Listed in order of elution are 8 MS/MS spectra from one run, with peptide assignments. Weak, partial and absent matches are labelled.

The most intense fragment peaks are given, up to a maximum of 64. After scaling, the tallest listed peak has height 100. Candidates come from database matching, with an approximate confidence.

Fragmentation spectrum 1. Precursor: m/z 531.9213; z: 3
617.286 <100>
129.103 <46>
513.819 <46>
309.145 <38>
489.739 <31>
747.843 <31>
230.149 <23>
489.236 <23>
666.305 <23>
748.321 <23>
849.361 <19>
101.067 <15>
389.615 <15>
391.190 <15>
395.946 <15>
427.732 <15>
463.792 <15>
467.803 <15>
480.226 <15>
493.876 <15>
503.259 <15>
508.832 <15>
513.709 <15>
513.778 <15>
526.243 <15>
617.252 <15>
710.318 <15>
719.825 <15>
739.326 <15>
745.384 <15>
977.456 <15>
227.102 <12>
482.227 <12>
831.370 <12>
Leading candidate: VGTR(+14.02)C(+57.02)C(+57.02)TKPESER - 85%
Share of listed intensity explained: 58%
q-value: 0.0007
Order taken from the database: G2-C6, P9-E10, S11-E12
Marked peaks:
129.103: a2
227.102: internal PE
230.149: a3
309.145: y5(2+)
391.190: y3
480.226: b8-H2O(2+)
489.236: b8(2+)
526.243: p-NH3(3+)
617.286: y5
710.318: b12(2+)
739.326: y12-NH3(2+)
745.384: y6
747.843: y12(2+)
748.321: b6
831.370: b7-H2O
849.361: b7
977.456: b8

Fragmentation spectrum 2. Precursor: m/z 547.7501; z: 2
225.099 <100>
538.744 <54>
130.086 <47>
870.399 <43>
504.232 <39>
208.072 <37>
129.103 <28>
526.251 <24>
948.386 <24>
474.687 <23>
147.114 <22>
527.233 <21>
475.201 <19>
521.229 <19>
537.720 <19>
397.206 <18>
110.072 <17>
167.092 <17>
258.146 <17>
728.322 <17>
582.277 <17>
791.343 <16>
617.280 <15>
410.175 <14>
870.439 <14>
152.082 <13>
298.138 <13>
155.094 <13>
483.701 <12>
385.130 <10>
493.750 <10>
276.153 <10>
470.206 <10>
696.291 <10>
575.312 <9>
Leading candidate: SHC(+57.02)IAEVEK and a sodium ion in place of a proton (+21.982 Da), position not fixed by the fragments - 90%
Marked peaks:
110.072: imm. H
129.103: y1-H2O
130.086: y1-NH3
147.114: y1
225.099: b2
298.138: y2
385.130: b3
397.206: y3
504.232: y8(2+)
526.251: y4
538.744: p-H2O(2+)
870.399: y7
948.386: b8

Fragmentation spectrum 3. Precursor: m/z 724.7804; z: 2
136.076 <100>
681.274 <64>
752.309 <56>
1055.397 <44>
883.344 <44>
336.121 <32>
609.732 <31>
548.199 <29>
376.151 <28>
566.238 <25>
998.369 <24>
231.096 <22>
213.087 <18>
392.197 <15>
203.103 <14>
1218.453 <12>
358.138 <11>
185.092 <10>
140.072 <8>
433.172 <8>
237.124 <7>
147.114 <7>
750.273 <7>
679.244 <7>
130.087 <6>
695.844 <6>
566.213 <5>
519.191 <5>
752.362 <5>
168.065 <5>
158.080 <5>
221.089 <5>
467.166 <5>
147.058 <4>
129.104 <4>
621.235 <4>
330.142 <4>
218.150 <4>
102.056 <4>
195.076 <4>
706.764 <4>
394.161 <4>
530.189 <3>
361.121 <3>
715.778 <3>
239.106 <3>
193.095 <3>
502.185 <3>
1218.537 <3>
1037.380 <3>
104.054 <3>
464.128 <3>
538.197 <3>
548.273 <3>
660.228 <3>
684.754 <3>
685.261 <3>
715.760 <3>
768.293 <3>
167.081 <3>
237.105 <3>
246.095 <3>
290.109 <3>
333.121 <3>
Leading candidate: ETYGEMADC(+57.02)C(+71.04)AK - 90%
Share of listed intensity explained: 47%
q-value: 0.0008
Order taken from the database: E1-T2, E5-C9
Marked peaks:
102.056: a1
104.054: imm. M
129.104: y1-H2O
130.087: y1-NH3
136.076: imm. Y
147.114: y1
203.103: a2
213.087: b2-H2O
218.150: y2
231.096: b2
376.151: b3-H2O
392.197: y3
394.161: b3
433.172: b4-H2O
519.191: y9-H2O(2+)
609.732: y10(2+)
715.778: p-H2O(2+)
998.369: y8
1037.380: y9-H2O
1055.397: y9
1218.453: y10

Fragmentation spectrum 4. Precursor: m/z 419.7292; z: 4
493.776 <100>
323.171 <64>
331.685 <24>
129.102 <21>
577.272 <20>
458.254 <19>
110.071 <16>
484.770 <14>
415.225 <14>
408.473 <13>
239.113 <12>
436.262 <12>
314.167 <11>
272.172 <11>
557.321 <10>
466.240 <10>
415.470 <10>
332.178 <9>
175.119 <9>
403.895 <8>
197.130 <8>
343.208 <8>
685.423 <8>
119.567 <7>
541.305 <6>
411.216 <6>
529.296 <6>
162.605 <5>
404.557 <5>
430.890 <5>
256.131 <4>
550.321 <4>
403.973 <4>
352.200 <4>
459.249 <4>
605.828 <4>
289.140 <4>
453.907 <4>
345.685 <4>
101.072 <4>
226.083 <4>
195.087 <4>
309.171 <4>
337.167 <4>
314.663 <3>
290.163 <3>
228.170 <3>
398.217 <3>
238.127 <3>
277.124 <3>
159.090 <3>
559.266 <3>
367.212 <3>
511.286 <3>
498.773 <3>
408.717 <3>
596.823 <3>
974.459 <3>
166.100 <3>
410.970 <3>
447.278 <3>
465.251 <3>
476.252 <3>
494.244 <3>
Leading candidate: HTLNQ(-17.03)IDSVKVWPR - 90%
Share of listed intensity explained: 55%
Order taken from the database: H1-T2, S8-V9
Marked peaks:
110.071: imm. H
159.090: imm. W
175.119: y1
226.083: internal NQ(-17.03)
228.170: internal VK
239.113: b2
272.172: y2
289.140: b5(2+)
337.167: b6-NH3(2+)
343.208: y5(2+)
345.685: b6(2+)
352.200: b3
367.212: y9(3+)
415.225: p-H2O(4+)
415.470: p-NH3(4+)
436.262: y7(2+)
458.254: y3
466.240: b4
484.770: y8-H2O(2+)
493.776: y8(2+)
541.305: y9-H2O(2+)
550.321: y9(2+)
557.321: y4
559.266: b5-H2O
577.272: b5
596.823: y10-H2O(2+)
605.828: y10(2+)
685.423: y5
974.459: b9-NH3

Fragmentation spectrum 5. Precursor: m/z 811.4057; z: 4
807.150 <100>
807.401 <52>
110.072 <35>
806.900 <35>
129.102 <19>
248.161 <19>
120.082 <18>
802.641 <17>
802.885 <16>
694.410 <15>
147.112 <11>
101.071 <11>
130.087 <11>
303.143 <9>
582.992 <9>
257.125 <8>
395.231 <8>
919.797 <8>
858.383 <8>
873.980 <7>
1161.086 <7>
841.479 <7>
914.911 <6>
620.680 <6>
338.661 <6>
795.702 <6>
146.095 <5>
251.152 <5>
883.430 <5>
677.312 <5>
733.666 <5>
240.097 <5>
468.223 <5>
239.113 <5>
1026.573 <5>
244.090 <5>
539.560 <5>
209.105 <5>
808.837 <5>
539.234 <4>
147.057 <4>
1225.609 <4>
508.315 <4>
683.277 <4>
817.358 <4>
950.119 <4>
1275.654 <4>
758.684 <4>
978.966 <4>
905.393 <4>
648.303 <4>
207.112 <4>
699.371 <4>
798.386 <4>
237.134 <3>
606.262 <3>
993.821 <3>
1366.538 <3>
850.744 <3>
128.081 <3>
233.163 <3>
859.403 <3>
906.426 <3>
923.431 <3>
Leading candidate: unidentified

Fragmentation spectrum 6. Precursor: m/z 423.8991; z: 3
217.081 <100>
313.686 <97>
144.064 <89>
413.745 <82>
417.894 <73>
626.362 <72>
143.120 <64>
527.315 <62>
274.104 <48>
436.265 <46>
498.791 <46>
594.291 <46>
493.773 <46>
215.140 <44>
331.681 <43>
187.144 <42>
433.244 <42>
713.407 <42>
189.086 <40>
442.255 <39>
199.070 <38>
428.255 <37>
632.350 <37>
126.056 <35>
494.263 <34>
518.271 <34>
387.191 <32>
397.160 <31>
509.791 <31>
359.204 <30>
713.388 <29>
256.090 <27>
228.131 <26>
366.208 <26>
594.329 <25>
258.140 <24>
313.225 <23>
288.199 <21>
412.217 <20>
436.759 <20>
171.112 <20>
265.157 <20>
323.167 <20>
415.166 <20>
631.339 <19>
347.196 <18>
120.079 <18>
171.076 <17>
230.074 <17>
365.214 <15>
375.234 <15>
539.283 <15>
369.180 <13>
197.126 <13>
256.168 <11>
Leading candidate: no peptide assigned

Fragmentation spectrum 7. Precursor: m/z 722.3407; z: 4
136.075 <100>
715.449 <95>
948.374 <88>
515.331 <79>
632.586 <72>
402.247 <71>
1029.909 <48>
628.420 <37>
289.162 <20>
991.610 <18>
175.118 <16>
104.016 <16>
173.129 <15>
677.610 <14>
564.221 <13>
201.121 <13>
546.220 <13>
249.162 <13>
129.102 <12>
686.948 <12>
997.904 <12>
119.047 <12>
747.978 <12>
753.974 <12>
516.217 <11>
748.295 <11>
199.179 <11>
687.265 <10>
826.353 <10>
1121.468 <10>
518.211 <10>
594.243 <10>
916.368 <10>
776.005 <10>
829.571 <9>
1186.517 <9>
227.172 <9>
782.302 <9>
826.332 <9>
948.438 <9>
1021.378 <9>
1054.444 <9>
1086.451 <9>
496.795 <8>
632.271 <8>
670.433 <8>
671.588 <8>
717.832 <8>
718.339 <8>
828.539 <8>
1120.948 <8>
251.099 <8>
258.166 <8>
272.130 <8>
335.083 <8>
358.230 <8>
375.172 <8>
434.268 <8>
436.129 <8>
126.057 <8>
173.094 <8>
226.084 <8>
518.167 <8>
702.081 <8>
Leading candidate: C(+71.04)C(+57.02)TKPESERMPC(+57.02)TEDYLSLILNR - 90%
Share of listed intensity explained: 68%
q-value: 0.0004
Order taken from the database: C1-C2, P5-T13
Marked peaks:
136.075: imm. Y
175.118: y1
258.166: y4(2+)
289.162: y2
335.083: b2
358.230: y6(2+)
402.247: y3
436.129: b3
515.331: y4
546.220: b4-H2O
564.221: b4
594.243: b14(3+)
628.420: y5
632.586: b15(3+)
686.948: b16(3+)
715.449: y6
717.832: p-H2O(4+)
826.332: b13(2+)
828.539: y7
948.374: b15(2+)
991.610: y8
1021.378: b16-NH3(2+)
1029.909: b16(2+)
1086.451: b17(2+)
1120.948: b18-H2O(2+)
1121.468: b18-NH3(2+)
1186.517: b19(2+)

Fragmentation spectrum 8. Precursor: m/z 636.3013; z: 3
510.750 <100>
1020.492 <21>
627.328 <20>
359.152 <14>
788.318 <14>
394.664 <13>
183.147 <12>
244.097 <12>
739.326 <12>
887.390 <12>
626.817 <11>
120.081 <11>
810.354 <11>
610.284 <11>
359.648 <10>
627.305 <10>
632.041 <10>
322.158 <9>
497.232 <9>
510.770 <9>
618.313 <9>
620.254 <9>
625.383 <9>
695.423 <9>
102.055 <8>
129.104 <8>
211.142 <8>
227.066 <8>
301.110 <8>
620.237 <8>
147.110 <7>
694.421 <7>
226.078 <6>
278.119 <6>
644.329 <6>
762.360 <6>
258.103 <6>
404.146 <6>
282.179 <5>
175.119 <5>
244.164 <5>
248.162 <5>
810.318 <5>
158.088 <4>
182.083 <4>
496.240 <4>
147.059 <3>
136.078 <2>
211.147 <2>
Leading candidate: DQDFNPAVPLAENFC(+71.04)R - 75%
Marked peaks:
102.055: imm. E
120.081: imm. F
175.119: y1
226.078: b2-H2O
227.066: b2-NH3
244.097: b2
496.240: y3
510.750: y8(2+)
610.284: y4
620.237: b5
644.329: y11(2+)
739.326: y5
788.318: b7
810.354: y6
887.390: b8
1020.492: y8

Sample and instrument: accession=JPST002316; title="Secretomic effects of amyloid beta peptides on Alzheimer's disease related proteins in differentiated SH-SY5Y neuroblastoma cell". In terms of species, the sample is from Homo sapiens. The study tests how three synthetic anti-amyloid peptides (KLVFF, RGKLVFFGR, RIIGL) change the secreted proteome of SH-SY5Y neuroblastoma cells differentiated with retinoic acid and BDNF as an in vitro Alzheimer's disease model. Culture media from undifferentiated cells, differentiated cells, and differentiated cells treated with each peptide at 100 µg/mL were analysed by shotgun proteomics, with three MS runs per sample. Experimental condition: strain: SH-SY5Y; material: culture medium (secretome); treatment: none; medium: DMEM with 10% FBS; method: nanoLC ZenoTOF 7600 DDA. The digestion used trypsin. Fragmentation mode: HCD.